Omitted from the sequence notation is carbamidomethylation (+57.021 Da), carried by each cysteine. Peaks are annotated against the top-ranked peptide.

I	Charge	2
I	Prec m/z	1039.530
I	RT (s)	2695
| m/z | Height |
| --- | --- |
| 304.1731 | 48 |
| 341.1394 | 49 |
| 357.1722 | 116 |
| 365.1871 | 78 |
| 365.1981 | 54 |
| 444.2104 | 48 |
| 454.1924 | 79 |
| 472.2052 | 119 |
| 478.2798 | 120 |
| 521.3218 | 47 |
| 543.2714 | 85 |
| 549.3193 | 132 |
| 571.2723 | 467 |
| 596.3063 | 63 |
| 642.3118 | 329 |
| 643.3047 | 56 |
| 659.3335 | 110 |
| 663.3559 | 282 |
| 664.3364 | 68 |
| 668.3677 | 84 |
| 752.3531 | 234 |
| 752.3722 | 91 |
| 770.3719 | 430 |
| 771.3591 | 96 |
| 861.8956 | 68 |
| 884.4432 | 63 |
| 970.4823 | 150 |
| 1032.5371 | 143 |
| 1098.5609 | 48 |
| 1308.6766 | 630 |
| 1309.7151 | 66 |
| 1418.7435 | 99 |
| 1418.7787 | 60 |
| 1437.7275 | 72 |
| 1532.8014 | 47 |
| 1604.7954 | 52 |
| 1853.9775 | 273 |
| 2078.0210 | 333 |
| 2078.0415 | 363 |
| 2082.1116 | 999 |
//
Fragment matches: 1308.6766 y13, 571.2723 b6, 770.3719 b8, 2078.0415 precursor, 642.3118 b7, 752.3531 b8-H2O, 970.4823 y9, 472.2052 b5, 357.1722 b4, 1418.7435 y14-H2O, 668.3677 y6, 454.1924 b5-H2O, 1098.5609 y11, 444.2104 a5
Top hit: DGLADVAQPLGASSQYSLSAK
Posterior probability: 90%
Runners-up: nothing close
Mods: none | Elemental formula: C89H144N24O33 | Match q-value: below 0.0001 | Protein match: RHS repeat-associated core domain-containing protein (D1632_16575, A0A3M7L763) | Residues: 983-1003 | Observed mass: 2077.045 Da | Residues the ladder does not order: D1-A4, P9-L10, G11-A12, S13-Q15, Y16-K21

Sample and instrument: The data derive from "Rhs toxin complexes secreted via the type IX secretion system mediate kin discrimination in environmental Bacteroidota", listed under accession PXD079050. Source organism: Chryseobacterium nematophagum. The sample: material: culture supernatant (secreted proteins); genotype: wild type; time: overnight culture; extract: TCA precipitation. Protease used: trypsin. The spectra were recorded on timsTOF HT.